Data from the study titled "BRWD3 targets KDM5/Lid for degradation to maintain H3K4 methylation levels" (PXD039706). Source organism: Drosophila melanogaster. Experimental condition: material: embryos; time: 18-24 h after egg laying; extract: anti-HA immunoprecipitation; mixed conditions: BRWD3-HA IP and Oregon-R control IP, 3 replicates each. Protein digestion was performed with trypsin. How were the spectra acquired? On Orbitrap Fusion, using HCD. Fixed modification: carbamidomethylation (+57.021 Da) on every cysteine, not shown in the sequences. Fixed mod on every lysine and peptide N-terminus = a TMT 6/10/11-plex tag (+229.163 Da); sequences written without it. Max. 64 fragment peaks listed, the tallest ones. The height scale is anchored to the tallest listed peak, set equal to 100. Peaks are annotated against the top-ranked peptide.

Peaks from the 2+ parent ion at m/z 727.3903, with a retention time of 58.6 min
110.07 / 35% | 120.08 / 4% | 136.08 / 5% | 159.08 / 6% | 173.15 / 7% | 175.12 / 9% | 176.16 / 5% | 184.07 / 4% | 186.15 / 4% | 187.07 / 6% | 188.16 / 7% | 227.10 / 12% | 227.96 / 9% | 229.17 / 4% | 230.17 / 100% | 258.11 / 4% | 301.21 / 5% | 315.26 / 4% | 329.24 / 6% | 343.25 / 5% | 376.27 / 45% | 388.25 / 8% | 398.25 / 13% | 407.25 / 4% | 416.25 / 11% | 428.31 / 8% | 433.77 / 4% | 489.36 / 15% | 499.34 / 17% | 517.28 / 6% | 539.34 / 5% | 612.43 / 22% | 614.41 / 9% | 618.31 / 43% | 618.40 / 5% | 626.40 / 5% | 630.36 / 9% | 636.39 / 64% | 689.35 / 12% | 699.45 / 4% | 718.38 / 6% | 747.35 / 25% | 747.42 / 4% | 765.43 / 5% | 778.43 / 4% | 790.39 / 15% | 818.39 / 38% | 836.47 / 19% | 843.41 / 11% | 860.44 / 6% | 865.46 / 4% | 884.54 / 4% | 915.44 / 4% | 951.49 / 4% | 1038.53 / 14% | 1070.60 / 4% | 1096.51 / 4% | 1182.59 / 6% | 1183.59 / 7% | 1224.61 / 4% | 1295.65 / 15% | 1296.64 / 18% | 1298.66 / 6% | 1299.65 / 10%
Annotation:
ion	m/z
y(1) +K	376.27
y(2) +Y	539.34
y(3) +P	636.39
y(4) +E	765.43
y(5) +A	836.47
y(6) +D	951.49
y(7) +S	1038.53
b(1) +W	416.25
b(3) +SD	618.31
b(4) +A	689.35
b(5) +E	818.39
b(6) +P	915.44
y(4)-H2O	747.42
a(1)	388.25
a(5)	790.39
precursor-H2O²⁺	718.38
Imm-Y	136.08
intact tag	230.17
Likeliest peptide: WSDAEPYK - firm, 99%
Monoisotopic mass: 1452.7655 Da; Precursor mass error: +0.4 ppm; Explained intensity: 51%; Cleavages seen: 7 of 7; Measured neutral mass: 1452.766 Da; Order taken from the database: none